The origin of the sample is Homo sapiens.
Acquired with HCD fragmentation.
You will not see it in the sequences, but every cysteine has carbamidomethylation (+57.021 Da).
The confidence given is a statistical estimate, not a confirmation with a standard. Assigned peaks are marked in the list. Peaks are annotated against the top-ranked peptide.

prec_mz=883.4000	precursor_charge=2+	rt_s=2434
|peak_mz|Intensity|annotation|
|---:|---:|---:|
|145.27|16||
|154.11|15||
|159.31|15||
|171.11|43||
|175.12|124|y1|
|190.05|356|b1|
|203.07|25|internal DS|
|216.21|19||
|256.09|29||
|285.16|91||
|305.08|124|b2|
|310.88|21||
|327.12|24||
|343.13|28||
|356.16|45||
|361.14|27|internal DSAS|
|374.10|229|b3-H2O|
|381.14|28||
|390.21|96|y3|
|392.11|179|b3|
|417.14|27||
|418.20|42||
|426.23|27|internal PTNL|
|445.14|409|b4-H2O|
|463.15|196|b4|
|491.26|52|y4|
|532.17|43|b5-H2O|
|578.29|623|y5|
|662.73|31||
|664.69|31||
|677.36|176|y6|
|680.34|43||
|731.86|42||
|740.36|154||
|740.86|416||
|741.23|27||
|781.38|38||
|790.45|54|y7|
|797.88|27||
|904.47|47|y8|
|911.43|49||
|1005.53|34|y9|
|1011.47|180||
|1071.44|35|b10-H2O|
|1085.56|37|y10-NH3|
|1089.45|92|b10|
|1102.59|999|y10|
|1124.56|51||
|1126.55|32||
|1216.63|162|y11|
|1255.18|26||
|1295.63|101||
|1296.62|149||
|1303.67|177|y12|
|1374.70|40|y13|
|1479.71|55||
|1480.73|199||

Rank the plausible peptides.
{"(+42.01)-M(+15.99)DSASNPTNLVSTSQR": 0.90}

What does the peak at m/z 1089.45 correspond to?
Peak at m/z 1089.45, assigned b10: the first 10 residues (MDSASNPTNL), charge 1+.

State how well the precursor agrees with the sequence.
The calculated value is m/z 883.4047, and the resulting error is -5.3 ppm.

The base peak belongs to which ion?
mz=1102.59; ion=y10; description=the last 10 residues (PTNLVSTSQR), charge 1+

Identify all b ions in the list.
b1, b2, b3, b4 and b10.